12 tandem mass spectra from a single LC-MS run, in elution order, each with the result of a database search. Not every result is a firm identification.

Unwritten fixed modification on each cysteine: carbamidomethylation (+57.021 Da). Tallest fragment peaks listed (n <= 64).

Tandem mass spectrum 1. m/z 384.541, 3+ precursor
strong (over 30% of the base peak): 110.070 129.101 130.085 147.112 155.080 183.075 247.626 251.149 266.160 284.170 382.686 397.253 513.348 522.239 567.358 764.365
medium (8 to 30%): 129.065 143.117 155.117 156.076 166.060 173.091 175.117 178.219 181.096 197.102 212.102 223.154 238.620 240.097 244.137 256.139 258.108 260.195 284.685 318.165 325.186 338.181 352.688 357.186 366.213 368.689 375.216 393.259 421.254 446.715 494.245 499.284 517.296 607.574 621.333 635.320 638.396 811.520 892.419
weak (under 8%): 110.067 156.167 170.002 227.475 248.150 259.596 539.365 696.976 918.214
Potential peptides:
  (+42.01)-GREHIEQLK, probability 0.45
Marked peaks: b(4) 522.239, Imm-H 110.070, y(1)-NH3 130.085, y(1)-H2O 129.101, y(1) 147.112, b(6)^2 382.686, b(6) 764.365, y(6)-H2O^2 375.216, a(4) 494.245, b(7)^2 446.715, b(5) 635.320, y(2) 260.195, y(4) 517.296, b(7) 892.419, b(5)^2 318.165, y(4)-H2O 499.284, a(3) 357.186, b(2) 256.139

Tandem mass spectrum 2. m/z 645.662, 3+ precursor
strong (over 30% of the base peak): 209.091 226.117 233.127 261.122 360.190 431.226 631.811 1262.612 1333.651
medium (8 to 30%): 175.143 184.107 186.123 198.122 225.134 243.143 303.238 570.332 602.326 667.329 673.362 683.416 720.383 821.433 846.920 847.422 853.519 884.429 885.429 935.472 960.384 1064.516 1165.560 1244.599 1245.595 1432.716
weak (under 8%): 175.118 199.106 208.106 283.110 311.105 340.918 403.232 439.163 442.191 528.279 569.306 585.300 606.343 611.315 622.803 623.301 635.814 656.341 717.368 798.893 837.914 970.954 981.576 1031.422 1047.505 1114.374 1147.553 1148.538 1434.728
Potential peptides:
  NKPYVAPTENTNSTDKK(+28.03), probability 0.75
  NKPYVAPTENTNSTDK(+28.03)K, probability 0.15
Protein match: Mammalian cell entry related domain protein (Fjoh_4584, A5FB31); Location: 305-321
Marked peaks (first sequence): y(11) 1262.612, int. PY 261.122, int. PYV 360.190, b(2)-NH3 226.117, y(12) 1333.651, int. PYVA 431.226, int. PY-CO 233.127, y(11)^2 631.811, y(2) 303.238, y(15)^2 iso1 847.422, b(6) 673.362, y(15)^2 846.920, y(7) 821.433, y(8) 935.472, b(2) 243.143, y(6) 720.383, y(12)^2 667.329, y(9) 1064.516, y(10) 1165.560, y(11)-NH3 1245.595, y(11)-H2O 1244.599, b(5) 602.326, y(13) 1432.716, b(2)-H2O 225.134, y(1) 175.143, y(11)-NH3^2 623.301, y(11)-H2O^2 622.803, y(5) 606.343, y(15)-H2O^2 837.914, int. PTEN 442.191, y(10)-H2O 1147.553, y(10)-NH3 1148.538, b(6)-NH3 656.341, int. PYVAP 528.279, int. PT 199.106, b(5)-NH3 585.300

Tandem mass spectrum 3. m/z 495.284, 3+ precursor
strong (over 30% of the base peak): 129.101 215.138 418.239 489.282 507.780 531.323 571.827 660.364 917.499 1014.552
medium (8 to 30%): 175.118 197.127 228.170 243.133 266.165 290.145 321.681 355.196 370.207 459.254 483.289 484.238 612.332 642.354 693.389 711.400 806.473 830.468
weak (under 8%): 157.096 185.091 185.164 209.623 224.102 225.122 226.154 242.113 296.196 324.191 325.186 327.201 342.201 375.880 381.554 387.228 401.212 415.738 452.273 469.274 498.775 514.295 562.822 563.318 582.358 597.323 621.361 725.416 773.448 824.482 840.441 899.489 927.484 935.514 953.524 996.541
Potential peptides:
  ELVKPSGLELKDR, probability 0.99
Elemental formula: C65H114N18O21; Calculated monoisotopic mass: 1482.8406 Da; Explained intensity: 84%; Bonds covered: 12 of 12; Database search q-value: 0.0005; Protein match: Small ribosomal subunit protein uS5 (rpsE, A5FN04); Location: 8-20; Order taken from the database: none
Marked peaks: y(9)^2 507.780, y(9) 1014.552, y(4) 531.323, a(2) 215.138, y(5) 660.364, y(3) 418.239, y(8) 917.499, precursor-H2O^3 489.282, y(10)^2 571.827, y(1) 175.118, b(2) 243.133, y(7) 830.468, b(7)-H2O 693.389, y(4)^2 266.165, y(2) 290.145, y(5)-H2O^2 321.681, y(8)^2 459.254, int. VK 228.170, y(5)-H2O 642.354, int. KPSG 370.207, b(7) 711.400, int. PSGLE 484.238, b(8)-H2O 806.473, int. PSGL 355.196, y(9)-H2O^2 498.775, b(2)-H2O 225.122, b(9)-H2O 935.514, y(7)^2 415.738, y(11)^2 621.361, y(10)-NH3^2 563.318, int. PSG 242.113, y(10)-H2O^2 562.822, int. PS 185.091, y(6) 773.448, b(9) 953.524, b(8) 824.482, int. PS-CO 157.096, y(10)^3 381.554, y(9)-H2O 996.541, int. PSGLEL 597.323, y(8)-H2O 899.489, y(4)-NH3 514.295, y(3)^2 209.623, int. KP 226.154, y(6)^2 387.228, int. PSG-H2O 224.102, b(3)-H2O 324.191, y(3)-NH3 401.212, b(3) 342.201, y(12)^3 452.273

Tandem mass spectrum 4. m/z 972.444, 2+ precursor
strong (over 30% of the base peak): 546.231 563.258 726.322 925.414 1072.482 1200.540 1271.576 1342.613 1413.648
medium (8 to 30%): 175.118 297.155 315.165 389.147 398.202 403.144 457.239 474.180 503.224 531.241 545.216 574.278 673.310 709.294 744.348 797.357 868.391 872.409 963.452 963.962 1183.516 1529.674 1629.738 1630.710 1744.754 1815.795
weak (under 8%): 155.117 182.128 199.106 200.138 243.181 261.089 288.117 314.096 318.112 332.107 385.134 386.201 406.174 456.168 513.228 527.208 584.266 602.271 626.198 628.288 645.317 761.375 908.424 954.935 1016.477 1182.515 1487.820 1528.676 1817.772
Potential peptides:
  KADTDAAAQFGAAYP(+15.99)M(+15.99)GAR, probability 0.70
Marked peaks: y(12) 1271.576, y(10) 1072.482, y(9) 925.414, y(5) 563.258, y(11) 1200.540, y(13) 1342.613, y(5)-NH3 546.231, y(14) 1413.648, y(6) 726.322, y(1) 175.118, b(5) 531.241, y(7) 797.357, b(3) 315.165, int. ADTD 403.144, y(11)-NH3 1183.516, int. P(+15.99)M(+15.99)GA 389.147, y(8) 868.391, b(7) 673.310, b(3)-H2O 297.155, b(4)-H2O 398.202, y(16) 1629.738, y(15) iso1 1529.674, b(8) 744.348, y(6)-NH3 709.294, b(9) 872.409, a(6) 574.278, y(17) 1744.754, y(18) 1815.795, int. P(+15.99)M(+15.99) 261.089, b(6) 602.271, int. DTD-H2O 314.096, b(6)-H2O 584.266, int. ADT 288.117, int. P(+15.99)M(+15.99)G 318.112, b(5)-H2O 513.228, y(15) 1528.676, a(7) 645.317, int. DTD 332.107, b(2)-H2O 182.128, b(2) 200.138

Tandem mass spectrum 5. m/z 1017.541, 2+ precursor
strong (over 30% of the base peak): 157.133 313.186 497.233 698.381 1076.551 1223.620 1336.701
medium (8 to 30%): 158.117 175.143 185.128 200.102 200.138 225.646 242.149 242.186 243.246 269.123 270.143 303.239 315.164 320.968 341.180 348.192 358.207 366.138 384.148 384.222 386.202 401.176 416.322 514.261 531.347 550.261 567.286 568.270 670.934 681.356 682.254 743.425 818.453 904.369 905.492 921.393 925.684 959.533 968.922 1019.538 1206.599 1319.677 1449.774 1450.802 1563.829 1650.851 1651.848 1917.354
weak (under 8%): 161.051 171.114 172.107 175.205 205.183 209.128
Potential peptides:
  AIQASNILFGNSTADDLKK(+28.03), probability 0.90
Elemental formula: C89H148N24O30; Calculated monoisotopic mass: 2033.0793 Da; Explained intensity: 71%; Bonds covered: 15 of 18; Protein match: Tyrosine--tRNA ligase (tyrS, A5FMI1); Location: 319-337; Order taken from the database: A1-I2, T13-D15
Marked peaks: y(12) 1336.701, y(11) 1223.620, y(10) 1076.551, b(3) 313.186, a(2) 157.133, b(7) 698.381, b(2) 185.128, y(4) 531.347, y(2) 303.239, y(14) 1563.829, y(8) 905.492, y(15) iso1 1651.848, b(6)-H2O 567.286, y(1) 175.143, y(13) 1449.774, b(4) 384.222, y(3) 416.322, int. QA 200.102, int. ASNI 386.202, y(9) 1019.538, int. SNI 315.164, y(15) 1650.851, int. QASN 401.176, y(11)-NH3 1206.599, y(7) 818.453, y(1)-NH3 158.117, b(7)-NH3 681.356, b(6)-NH3 568.270, y(12)-NH3 1319.677, int. LK 242.186, int. IQ 242.149, int. QA-CO 172.107

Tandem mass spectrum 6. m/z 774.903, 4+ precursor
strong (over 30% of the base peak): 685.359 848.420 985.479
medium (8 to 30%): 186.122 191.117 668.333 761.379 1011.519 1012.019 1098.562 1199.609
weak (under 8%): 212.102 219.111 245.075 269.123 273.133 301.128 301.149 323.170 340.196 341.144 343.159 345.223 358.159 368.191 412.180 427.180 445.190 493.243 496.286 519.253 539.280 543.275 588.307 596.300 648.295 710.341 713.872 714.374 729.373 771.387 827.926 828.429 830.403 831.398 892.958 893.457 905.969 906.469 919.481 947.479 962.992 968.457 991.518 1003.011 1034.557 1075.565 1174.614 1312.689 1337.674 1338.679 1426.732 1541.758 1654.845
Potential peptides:
  AFGKDEISVKPNGVLDNLTLHYPNEAAR(+28.03), probability 0.85
Elemental formula: C138H218N38O43; Calculated monoisotopic mass: 3095.6040 Da; Explained intensity: 82%; Bonds covered: 18 of 27; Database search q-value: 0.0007; Protein match: Multifunctional fusion protein (fabZ, A5FFU1); Location: 235-262; Order taken from the database: A1-F2, G3-D5, S8-V9, G13-V14, H21-Y22, N24-E25, A26-R28
Marked peaks: y(6) 685.359, y(8) 985.479, y(10) 1199.609, y(1)-NH3 186.122, y(18)^2 iso1 1012.019, a(2) 191.117, y(9) 1098.562, y(18)^2 1011.519, y(6)-NH3 668.333, b(7) 761.379, b(9) 947.479, b(6) 648.295, int. PNG 269.123, y(3) 345.223, y(14)^2 iso1 828.429, int. PNGV 368.191, y(16)^2 iso1 906.469, y(8)^2 493.243, int. DE 245.075, int. HY-CO 273.133, int. PN 212.102, y(12) 1426.732, y(13) 1541.758, y(14)^2 827.926, int. PNGVLD 596.300, int. KPN 340.196, int. HY 301.128, y(16)^2 905.969, b(5) 519.253, y(18)-NH3^2 1003.011, y(12)^2 iso1 714.374, y(8)-NH3 968.457, b(17)^2 iso1 893.457, y(17)^2 962.992, b(2) 219.111, y(5) 588.307, y(14) 1654.845, int. PNEA 412.180, y(24)-NH3^2 1338.679, y(12)^2 713.872, b(10) 1075.565, int. LDN 343.159, y(11) 1312.689, b(8)-H2O 830.403, int. GKD 301.149, y(13)^2 771.387, int. PNE 341.144, b(17)^2 892.958, a(9) 919.481, b(19)-NH3^2 991.518, int. DEIS 445.190, int. DEI 358.159

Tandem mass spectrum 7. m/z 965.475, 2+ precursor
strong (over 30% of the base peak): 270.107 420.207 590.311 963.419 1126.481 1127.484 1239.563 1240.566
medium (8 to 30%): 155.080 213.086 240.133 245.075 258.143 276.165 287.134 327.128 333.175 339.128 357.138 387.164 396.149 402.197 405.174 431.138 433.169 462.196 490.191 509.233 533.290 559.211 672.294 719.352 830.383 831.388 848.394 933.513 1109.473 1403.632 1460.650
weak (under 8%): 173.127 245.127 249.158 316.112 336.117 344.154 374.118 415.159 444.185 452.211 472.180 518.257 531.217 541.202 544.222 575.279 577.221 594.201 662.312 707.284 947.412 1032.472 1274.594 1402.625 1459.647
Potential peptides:
  LGIDKEELYW(+15.99)YLDTR, probability 0.35
Marked peaks: y(10) 1403.632, y(2) 276.165, y(7) 1032.472, y(9) 1274.594

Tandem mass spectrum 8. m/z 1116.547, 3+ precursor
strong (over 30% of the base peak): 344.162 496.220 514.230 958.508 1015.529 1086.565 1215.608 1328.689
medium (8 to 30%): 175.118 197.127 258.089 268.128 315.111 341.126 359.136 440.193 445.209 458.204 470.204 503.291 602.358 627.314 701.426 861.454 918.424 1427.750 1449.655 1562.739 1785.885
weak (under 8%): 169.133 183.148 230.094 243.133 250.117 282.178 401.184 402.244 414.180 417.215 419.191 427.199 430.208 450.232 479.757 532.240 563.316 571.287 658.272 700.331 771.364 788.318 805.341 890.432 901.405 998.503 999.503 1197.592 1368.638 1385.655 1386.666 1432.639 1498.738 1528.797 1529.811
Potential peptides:
  (+26.02)-IGM(+15.99)TSIFDENGKNIPCTVIEAGPCVVTQVR, probability 0.90
Calculated monoisotopic mass: 3346.6360 Da; Explained intensity: 84%; Bonds covered: 19 of 29; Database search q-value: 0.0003; Protein match: Large ribosomal subunit protein uL3 (rplC, A5FMY1); Location: 9-38; Order taken from the database: I1-G2, I6-N13, P15-C16, Q28-V29
Marked peaks: y(9) 1015.529, y(10) 1086.565, y(11) 1215.608, y(8) 958.508, y(12) 1328.689, b(3) 344.162, b(5)-H2O 514.230, int. PCT-H2O 341.126, y(16) 1785.885, b(6)-H2O 627.314, y(5) 602.358, b(4) 445.209, b(14) 1562.739, int. PC 258.089, y(4) 503.291, b(2) 197.127, int. PCTV 458.204, int. PCT 359.136, b(13) 1449.655, y(6) 701.426, int. GPC 315.111, y(1) 175.118, y(7) 861.454, y(13) 1427.750, b(5) 532.240, y(8)^2 479.757, b(14)-CH4SO 1498.738, y(14) iso1 1529.811, b(13)-CH4SO iso1 1386.666, int. PC-CO 230.094, int. GPCV 414.180, a(4) 417.215, b(4)-H2O 427.199, int. PCTVIE 700.331, y(11)-H2O 1197.592, y(14) 1528.797, y(3) 402.244, int. PCTVI 571.287, b(13)-CH4SO 1385.655, b(13)-NH3 1432.639, a(2) 169.133, int. IE 243.133, b(16)-H2O^2 901.405, y(9)-NH3 998.503

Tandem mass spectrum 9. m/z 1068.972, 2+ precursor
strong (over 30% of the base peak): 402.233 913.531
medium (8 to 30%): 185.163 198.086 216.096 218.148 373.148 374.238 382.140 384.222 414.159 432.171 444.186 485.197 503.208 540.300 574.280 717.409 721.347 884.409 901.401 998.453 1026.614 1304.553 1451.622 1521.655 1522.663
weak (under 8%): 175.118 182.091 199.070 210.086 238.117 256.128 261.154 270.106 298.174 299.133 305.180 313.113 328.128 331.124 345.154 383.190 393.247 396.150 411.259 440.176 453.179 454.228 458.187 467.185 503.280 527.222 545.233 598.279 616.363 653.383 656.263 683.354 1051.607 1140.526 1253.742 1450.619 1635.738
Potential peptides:
  DTNTALAFM(+31.99)AANYFGDPSAK, probability 0.90
Elemental formula: C93H137N23O33S; Calculated monoisotopic mass: 2135.9470 Da; Explained intensity: 52%; Bonds covered: 13 of 19; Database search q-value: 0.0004; Protein match: UDP-N-acetylmuramoyl-L-alanyl-D-glutamate--2,6-diaminopimelate ligase (murE, A5FIX9); Location: 85-104; Order taken from the database: D1-N3, F8-M9, G15-D16, A19-K20
Marked peaks: y(4) 402.233, b(5)-H2O 485.197, b(4)-H2O 414.159, int. TN 216.096, y(6) 574.280, int. TN-H2O 198.086, y(7) 721.347, y(4)-H2O 384.222, int. AFM(+31.99) 382.140, y(2) 218.148, y(14) iso1 1522.663, y(8) 884.409, y(9) 998.453, y(14) 1521.655, b(4) 432.171, b(5) 503.208, y(3) 305.180, int. GDP 270.106, int. PSA 256.128, b(2)-H2O 199.070, y(11) 1140.526, int. PSA-H2O 238.117, b(6)-H2O 598.279, b(3)-H2O 313.113, int. AFM(+31.99)A 453.179, y(13) 1450.619, b(3) 331.124

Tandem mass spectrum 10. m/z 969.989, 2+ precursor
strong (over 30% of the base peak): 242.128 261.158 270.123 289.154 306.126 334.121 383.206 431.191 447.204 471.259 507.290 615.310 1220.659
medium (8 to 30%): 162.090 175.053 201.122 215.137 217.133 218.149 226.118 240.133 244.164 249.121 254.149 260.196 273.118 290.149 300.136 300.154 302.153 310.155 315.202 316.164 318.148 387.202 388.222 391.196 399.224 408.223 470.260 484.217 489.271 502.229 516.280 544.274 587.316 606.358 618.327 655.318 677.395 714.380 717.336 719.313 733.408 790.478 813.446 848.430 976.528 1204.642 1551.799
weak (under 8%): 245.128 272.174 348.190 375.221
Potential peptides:
  M(+15.99)WISNAPFADIAVVW(+3.99)AK, probability 0.45
  MW(+15.99)ISNAPFADIAVVW(+3.99)AK, probability 0.45
Protein match: glutaryl-CoA dehydrogenase (ETF) (Fjoh_1290, A5FKE5); Location: 168-184
Marked peaks (first sequence): a(2) 306.126, b(2) 334.121, int. PFAD 431.191, b(3) 447.204, int. PFADIA 615.310, y(11) 1220.659, y(4) 507.290, b(3)-CH4SO 383.206, b(2)-CH4SO 270.123, y(3)-NH3 391.196, y(6) 677.395, y(5) 606.358, int. PFADI 544.274, y(3) 408.223, b(6)-CH4SO 655.318, y(2)-NH3 201.122, b(6) 719.313, y(2) 218.149, int. SNA 273.118, int. APF 316.164, int. WIS 387.202, int. ADI 300.154, int. DIAV 399.224, y(7) 790.478

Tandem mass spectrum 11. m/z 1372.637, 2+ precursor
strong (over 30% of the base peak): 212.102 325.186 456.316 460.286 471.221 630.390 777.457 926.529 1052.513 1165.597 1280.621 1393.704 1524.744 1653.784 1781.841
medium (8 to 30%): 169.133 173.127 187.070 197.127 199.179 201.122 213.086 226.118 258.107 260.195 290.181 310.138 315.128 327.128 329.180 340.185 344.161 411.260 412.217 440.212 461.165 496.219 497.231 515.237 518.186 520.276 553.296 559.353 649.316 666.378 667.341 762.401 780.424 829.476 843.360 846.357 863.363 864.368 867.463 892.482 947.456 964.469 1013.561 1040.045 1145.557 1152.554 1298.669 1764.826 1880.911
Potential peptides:
  SLQEGYGEVQEMIDICDFAVGLSR(+28.03), probability 0.90
Elemental formula: C118H186N30O41S2; Calculated monoisotopic mass: 2743.2833 Da; Explained intensity: 49%; Bonds covered: 16 of 23; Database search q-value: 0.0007; Protein match: aldehyde dehydrogenase (NAD(+)) (Fjoh_1225, A5FKL2); Location: 112-135; Order taken from the database: S1-L2, E4-E8, G21-L22, S23-R24
Marked peaks: y(11) 1280.621, y(7) 777.457, y(10) 1165.597, y(9) 1052.513, y(12) 1393.704, y(13) 1524.744, y(4) 460.286, y(15) 1781.841, y(14) 1653.784, y(6) 630.390, int. QE 258.107, y(16) 1880.911, int. QEG 315.128, b(4)-H2O 440.212, y(5) 559.353, y(8) 892.482, y(15)-NH3 1764.826, y(2) 290.181, b(2) 201.122, a(2) 173.127, b(8) 864.368, b(3) 329.180, b(8)-H2O 846.357, int. EG 187.070, b(5)-H2O 497.231

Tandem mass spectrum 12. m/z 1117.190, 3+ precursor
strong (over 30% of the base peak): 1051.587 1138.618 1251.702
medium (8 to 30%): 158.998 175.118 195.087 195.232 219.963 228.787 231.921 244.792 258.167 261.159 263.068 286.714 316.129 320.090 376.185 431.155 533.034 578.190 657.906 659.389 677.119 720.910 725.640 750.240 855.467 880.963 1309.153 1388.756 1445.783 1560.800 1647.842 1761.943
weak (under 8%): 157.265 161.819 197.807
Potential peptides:
  EGFDM(+15.99)DGIGEDLFFLSN(+0.98)GHISPVFYSVLAR, probability 0.90
Elemental formula: C153H221N35O48S; Calculated monoisotopic mass: 3348.5649 Da; Explained intensity: 73%; Bonds covered: 10 of 29; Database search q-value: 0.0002; Protein match: Transketolase domain protein (Fjoh_0048, A5FNX7); Location: 53-82; Order taken from the database: E1-F14, P22-V23, F24-A29
Marked peaks: y(10) 1138.618, y(9) 1051.587, y(11) 1251.702, y(14) 1560.800, y(15) 1647.842, y(13) 1445.783, int. DM(+15.99) 263.068, b(4)-H2O 431.155, b(7)-H2O 750.240, int. DLF 376.185, y(1) 175.118, int. GH 195.087, y(12) 1388.756, b(3)-H2O 316.129, y(7) 855.467, y(16)^2 880.963, b(5)-H2O 578.190, int. M(+15.99)DG 320.090, int. LF 261.159

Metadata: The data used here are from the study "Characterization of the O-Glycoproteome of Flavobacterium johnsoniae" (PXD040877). In terms of species, the sample is from Flavobacterium johnsoniae UW101. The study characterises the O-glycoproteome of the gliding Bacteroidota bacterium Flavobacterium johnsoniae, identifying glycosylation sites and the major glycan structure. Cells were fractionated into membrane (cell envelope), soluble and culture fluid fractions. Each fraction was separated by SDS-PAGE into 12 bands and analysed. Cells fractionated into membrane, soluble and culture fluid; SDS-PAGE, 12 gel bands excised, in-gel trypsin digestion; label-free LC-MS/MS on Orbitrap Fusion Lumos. Conditions of this sample: strain: UW101; material: soluble fraction; extract: SDS-PAGE gel bands, trypsin digest. The protease here was trypsin. Run on Orbitrap Fusion Lumos.